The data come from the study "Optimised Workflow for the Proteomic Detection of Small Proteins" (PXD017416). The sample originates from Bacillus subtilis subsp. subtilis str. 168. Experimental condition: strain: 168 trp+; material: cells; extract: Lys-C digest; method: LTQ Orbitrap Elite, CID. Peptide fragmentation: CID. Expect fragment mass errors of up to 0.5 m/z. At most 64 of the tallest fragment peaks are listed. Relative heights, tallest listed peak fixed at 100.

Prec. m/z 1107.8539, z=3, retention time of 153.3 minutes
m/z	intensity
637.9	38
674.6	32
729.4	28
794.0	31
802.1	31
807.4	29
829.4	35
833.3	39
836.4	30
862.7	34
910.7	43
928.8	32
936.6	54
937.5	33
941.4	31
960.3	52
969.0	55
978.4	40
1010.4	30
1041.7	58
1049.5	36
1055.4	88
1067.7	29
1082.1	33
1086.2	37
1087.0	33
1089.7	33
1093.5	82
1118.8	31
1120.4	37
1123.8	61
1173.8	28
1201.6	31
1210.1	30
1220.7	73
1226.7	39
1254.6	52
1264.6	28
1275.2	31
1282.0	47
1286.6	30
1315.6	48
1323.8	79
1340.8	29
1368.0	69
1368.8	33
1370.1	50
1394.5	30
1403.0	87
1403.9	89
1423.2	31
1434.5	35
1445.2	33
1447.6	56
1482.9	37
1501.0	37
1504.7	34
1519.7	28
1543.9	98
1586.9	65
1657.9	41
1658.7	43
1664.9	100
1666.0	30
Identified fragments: y_7 807.4; y_8 +E 936.6; y_11 +ANV 1220.7; y_15 1664.9; y_15++ 833.3; y_22++ 1201.6; y_23++ +F 1275.2; y_24++ +P 1323.8; y_25++ +C[+57.0215] 1403.9; y_26++ +S 1447.6; y_28++ +GG 1504.7; b_10 1049.5; b_13 +AGY 1340.8; b_15 +FV 1586.9; b_15++ 794.0; b_16 +A 1657.9; b_16++ 829.4; b_18++ +PT 928.8; y_8 iso1 937.5; b_16 iso1 1658.7; y_15 iso1 1666.0
Top hit: [+43.0058]-AVTGGSC[+57.0215]PFEAGYFVAPTVFANVEDEMTIAK
Reliability: 70%
Could also be: none found
Precursor neutral mass: 3320.540 Da